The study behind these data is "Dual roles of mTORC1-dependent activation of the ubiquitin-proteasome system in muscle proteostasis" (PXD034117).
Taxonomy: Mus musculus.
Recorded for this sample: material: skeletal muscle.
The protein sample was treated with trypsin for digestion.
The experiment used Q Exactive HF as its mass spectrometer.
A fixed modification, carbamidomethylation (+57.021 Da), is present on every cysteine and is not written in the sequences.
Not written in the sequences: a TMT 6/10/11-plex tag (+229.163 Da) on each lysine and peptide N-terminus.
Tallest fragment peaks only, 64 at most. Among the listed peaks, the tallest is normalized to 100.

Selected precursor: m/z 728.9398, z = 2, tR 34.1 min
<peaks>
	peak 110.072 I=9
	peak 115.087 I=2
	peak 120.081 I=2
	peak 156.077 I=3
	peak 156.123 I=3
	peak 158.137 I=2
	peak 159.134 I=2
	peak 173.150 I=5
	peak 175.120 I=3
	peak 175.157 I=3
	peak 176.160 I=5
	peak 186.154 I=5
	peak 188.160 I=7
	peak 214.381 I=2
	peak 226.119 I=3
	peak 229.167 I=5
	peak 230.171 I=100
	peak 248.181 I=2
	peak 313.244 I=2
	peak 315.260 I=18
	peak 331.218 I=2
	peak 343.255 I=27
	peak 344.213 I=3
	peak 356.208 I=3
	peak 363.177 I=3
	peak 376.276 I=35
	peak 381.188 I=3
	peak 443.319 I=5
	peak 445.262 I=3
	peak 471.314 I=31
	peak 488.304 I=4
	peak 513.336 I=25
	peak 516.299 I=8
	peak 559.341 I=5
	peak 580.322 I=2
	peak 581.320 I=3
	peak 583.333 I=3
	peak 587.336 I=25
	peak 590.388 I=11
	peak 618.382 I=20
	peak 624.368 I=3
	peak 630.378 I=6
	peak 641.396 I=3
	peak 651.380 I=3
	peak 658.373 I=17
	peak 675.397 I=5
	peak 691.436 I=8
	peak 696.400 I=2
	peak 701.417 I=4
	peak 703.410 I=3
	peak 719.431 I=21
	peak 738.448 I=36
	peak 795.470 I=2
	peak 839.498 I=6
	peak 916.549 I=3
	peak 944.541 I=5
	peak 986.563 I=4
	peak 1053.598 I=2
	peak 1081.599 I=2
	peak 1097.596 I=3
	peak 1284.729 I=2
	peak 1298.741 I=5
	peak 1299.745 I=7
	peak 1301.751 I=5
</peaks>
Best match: LQFTPQHK
ID confidence: near certain, 99%
Modifications: only the fixed ones | Chemical formula: C62[13C]8H111N15[15N]2O16 | Explained intensity: 69% | Backbone bonds with an ion: 7 of 7 | Protein match: Fermitin family homolog 2 (Fermt2, Q8CIB5) | Residues: 90-97 | Taxon: Mus musculus
Fragment annotation: 230.171 [cleaved tag], 738.448 [y4], 376.276 [y1], 471.314 [b2], 343.255 [b1], 513.336 [y2], 719.431 [b4], 618.382 [b3], 315.260 [a1], 590.388 [a3], 110.072 [immonium H], 691.436 [a4], 839.498 [y5], 443.319 [a2], 944.541 [b6], 701.417 [b4-H2O], 986.563 [y6], 916.549 [a6], 226.119 [internal PQ], 624.368 [y3-NH3], 363.177 [internal PQH], 1097.596 [y7-NH3], 641.396 [y3], 1081.599 [b7], 120.081 [immonium F]